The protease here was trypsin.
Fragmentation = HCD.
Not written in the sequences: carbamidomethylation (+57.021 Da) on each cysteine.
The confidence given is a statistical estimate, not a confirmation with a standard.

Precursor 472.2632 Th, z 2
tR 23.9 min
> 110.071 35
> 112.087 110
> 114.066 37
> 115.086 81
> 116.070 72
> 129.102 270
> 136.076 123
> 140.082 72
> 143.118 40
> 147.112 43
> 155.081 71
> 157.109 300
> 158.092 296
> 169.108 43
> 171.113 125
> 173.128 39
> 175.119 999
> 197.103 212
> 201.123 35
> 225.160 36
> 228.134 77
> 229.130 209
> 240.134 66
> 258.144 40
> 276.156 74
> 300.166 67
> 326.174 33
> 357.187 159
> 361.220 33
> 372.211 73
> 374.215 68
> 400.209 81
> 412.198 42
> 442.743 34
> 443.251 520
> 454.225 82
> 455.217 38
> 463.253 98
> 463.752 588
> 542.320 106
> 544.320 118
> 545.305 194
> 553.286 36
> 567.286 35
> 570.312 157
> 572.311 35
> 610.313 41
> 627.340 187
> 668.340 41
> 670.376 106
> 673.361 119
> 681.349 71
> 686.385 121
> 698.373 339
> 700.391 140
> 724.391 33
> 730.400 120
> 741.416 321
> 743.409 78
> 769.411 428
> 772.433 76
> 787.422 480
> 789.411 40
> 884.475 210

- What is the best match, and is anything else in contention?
  RGWAVGAAR (99%)

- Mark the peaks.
  - imm. R-NH3, 112.087
- internal AV-CO, 143.118
- y1-H2O, 157.109
- y1-NH3, 158.092
- internal AV, 171.113
- y1, 175.119
- b2-NH3, 197.103
- internal AVG, 228.134
- y2-NH3, 229.130
- y3-NH3, 300.166
- y4-NH3, 357.187
- a3, 372.211
- y4, 374.215
- b3, 400.209
- b4-NH3, 454.225
- p-NH3++, 463.752
- a5, 542.320
- y6, 544.320
- b5-NH3, 553.286
- b5, 570.312
- b6-NH3, 610.313
- b6, 627.340
- a7, 670.376
- b7-NH3, 681.349
- b7, 698.373
- y7, 730.400
- a8, 741.416
- b8, 769.411
- y8, 787.422

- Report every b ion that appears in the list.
  b3, b5, b6, b7 and b8.

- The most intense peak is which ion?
  The peak at m/z 175.119 is the ion y1, which here means the last residue (R), charge 1+.

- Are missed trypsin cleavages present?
  1 missed: after R1.

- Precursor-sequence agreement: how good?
  We calculate m/z 472.2647, so the error is -3.1 ppm.